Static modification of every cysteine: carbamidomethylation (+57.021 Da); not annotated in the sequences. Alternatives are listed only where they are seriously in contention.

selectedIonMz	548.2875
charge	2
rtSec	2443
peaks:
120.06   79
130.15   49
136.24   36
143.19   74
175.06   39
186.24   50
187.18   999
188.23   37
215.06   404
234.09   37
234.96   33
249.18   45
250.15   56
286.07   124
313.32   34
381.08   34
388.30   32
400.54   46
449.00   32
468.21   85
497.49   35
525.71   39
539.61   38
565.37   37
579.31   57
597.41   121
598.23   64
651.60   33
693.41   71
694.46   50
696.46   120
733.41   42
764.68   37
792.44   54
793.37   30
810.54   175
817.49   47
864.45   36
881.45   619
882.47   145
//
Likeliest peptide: TLANVESFSK (0.99)
Formula: C48H78N12O17
Calculated mass: 1094.5608 Da
Backbone bonds with an ion: 7 of 9
Protein's organism: Methylorubrum extorquens
Neutral mass: 1094.560 Da
Order taken from the database: T1-L2, S9-K10
Peak annotations: imm. F at 120.06, y1-NH3 at 130.15, a2 at 187.18, b2 at 215.06, y2 at 234.09, b3 at 286.07, y3 at 381.08, y4 at 468.21, y5-H2O at 579.31, y5 at 597.41, y5 iso1 at 598.23, y6 at 696.46, y7-H2O at 792.44, y7 at 810.54, y8-NH3 at 864.45, y8 at 881.45, y8 iso1 at 882.47

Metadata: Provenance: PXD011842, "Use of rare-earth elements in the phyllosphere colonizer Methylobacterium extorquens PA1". Material from Methylorubrum extorquens PA1 was analysed. Recorded for this sample: strain: PA1; material: bacterial cells. Digestion protease: trypsin. Setup: Orbitrap Fusion, HCD. Expect fragment mass errors of up to 0.5 m/z.